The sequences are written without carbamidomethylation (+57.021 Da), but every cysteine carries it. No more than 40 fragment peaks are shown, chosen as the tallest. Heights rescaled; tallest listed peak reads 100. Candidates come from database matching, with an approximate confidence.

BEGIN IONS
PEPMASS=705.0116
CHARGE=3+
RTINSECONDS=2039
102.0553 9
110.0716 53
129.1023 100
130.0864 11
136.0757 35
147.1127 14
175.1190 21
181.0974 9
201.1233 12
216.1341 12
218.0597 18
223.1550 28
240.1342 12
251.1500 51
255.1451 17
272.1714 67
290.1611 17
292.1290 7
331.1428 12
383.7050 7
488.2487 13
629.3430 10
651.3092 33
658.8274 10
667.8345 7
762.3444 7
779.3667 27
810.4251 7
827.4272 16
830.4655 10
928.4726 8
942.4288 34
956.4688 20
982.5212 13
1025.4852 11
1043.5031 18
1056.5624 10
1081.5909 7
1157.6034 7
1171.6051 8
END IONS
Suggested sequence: EVARELEESKYQYSEPR
Chance of being right: 99%
Mods: none; Molecular formula: C91H141N25O33; Calculated mass: 2112.0124 Da; Mass error: +0.3 ppm; Explained intensity: 50%; Backbone bonds with an ion: 9 of 16; Taxon: Homo sapiens; Neutral mass: 2112.013 Da; Residues whose order the peaks leave open: E1-E7, S14-E15
Annotated peaks: 272.1714 is y2, 136.0757 is imm(Y), 942.4288 is y7, 651.3092 is y5, 779.3667 is y6, 175.1190 is y1, 956.4688 is b8, 1043.5031 is b9, 255.1451 is y2-NH3, 827.4272 is b7, 488.2487 is y4, 201.1233 is a2, 216.1341 is int. SK, 1025.4852 is b9-H2O, 658.8274 is b11-H2O++, 102.0553 is a1, 928.4726 is a8, 1171.6051 is b10, 762.3444 is y6-NH3, 292.1290 is int. YQ, 667.8345 is b11++

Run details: The specimen is from Homo sapiens. Sample conditions: material: primary fibroblasts; treatment: interleukin 1-beta; extract: cytoplasmic fraction; method: Q Exactive, data-dependent, label-free. The proteins had been digested by trypsin. The peptide ions were fragmented by HCD.